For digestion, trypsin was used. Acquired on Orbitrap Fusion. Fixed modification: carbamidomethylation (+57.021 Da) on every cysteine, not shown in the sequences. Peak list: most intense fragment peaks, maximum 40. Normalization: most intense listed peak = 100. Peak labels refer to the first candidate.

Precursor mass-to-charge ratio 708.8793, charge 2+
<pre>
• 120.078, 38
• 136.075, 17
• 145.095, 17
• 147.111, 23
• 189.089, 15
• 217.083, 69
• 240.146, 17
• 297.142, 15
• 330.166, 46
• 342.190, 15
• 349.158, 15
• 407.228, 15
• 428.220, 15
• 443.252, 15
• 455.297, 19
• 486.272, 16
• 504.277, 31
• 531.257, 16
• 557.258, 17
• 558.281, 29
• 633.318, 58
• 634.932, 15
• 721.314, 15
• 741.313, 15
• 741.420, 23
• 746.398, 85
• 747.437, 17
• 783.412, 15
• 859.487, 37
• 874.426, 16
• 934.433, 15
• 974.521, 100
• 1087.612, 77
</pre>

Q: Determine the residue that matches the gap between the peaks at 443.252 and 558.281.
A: Subtraction gives 115.029, which matches the residue mass of aspartate (D) (115.027).

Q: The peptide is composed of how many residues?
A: It has 13 residues.

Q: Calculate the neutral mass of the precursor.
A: Subtract 1.00728 from the m/z and multiply the result by 2: 1415.744 Da.

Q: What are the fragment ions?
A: 147.11 is y1, 504.28 is y5, 633.32 is y6, 746.40 is y7, 859.49 is y8, 974.52 is y9, 1087.61 is y10, 217.08 is b2, 330.17 is b3, 443.25 is b4, 558.28 is b5, 486.27 is y5-H2O, 189.09 is a2

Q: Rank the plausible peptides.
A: TDLLDILEGQTAK - 0.99

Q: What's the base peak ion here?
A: m/z 974.521 is identified as y9, representing the last 9 residues (DILEGQTAK), charge 1+.

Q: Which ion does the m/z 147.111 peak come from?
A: m/z 147.111 is identified as y1, representing the last residue (K), charge 1+.

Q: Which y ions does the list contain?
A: y1, y5, y6, y7, y8, y9 and y10.

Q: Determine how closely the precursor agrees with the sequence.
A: By calculation the m/z is 708.8827, which means an error of -4.7 ppm.